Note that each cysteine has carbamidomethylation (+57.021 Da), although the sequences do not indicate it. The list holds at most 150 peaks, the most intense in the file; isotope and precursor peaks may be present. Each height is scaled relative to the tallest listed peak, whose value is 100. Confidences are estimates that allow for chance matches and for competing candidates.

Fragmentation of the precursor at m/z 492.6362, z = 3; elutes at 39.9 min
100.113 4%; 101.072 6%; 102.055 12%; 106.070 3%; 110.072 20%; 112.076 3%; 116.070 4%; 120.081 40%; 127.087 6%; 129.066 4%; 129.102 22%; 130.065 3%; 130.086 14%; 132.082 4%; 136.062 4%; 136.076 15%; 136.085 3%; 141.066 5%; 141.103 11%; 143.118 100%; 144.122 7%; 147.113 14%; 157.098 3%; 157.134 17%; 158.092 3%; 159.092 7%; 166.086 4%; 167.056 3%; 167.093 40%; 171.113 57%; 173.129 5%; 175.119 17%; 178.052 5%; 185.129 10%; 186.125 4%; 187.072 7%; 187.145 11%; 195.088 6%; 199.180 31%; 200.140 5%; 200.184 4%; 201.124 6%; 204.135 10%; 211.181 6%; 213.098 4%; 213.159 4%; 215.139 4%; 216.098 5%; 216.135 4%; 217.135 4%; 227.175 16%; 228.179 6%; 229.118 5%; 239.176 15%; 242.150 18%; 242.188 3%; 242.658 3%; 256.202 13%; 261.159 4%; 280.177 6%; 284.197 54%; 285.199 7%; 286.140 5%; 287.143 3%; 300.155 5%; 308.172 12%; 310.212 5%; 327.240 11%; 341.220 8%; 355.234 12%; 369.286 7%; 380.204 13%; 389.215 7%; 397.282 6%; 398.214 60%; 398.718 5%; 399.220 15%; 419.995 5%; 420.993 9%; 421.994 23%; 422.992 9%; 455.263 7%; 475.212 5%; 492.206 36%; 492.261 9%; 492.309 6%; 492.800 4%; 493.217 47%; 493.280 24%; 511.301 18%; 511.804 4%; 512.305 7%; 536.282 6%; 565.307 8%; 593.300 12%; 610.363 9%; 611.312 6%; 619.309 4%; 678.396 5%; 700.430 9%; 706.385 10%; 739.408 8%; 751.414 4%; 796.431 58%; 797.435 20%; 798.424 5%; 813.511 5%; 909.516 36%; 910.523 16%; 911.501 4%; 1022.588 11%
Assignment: VALGLILGEVIHKN
P(correct): 99%
Mods: none
Calculated monoisotopic mass: 1474.8871 Da
Backbone bonds with an ion: 11 of 13
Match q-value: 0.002
Specificity: one end was not made by the enzyme
Assigned peaks: y2 +KN = 261.16, y3 +H = 398.21, y4 +I = 511.30, y5 +V = 610.36, y6 +E = 739.41, y7 +G = 796.43, y8 +L = 909.52, y8(2+) = 455.26, y9 +I = 1022.59, b2 +VA = 171.11, b3 +L = 284.20, b4 +G = 341.22, y3-18 = 380.20, a2 = 143.12, a3 = 256.20, int AL-28 = 157.13, int AL = 185.13, int GE = 187.07, int LI-28 = 199.18, int EV-28 = 201.12, int VI = 213.16, int LI = 227.18, int EV = 229.12, int ALG = 242.15, int GEV = 286.14, int LGE = 300.16, int ALGL = 355.23, int LGLI = 397.28, imm. E = 102.06, imm. H = 110.07, a2 isotope = 144.12, int LI-28 isotope = 200.18, int LI isotope = 228.18, b3 isotope = 285.20, y3 isotope = 399.22, y4 isotope = 512.31, y7 isotope = 797.44, y8 isotope = 910.52

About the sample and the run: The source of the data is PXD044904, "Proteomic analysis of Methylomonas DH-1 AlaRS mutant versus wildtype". The specimen is from Methylomonas sp. The sample: strain: DH-1; material: cells; medium: nitrate mineral salts medium with 20% methane. Peptides were produced with trypsin as the protease. Instrument: Q Exactive Plus (fragmentation by HCD).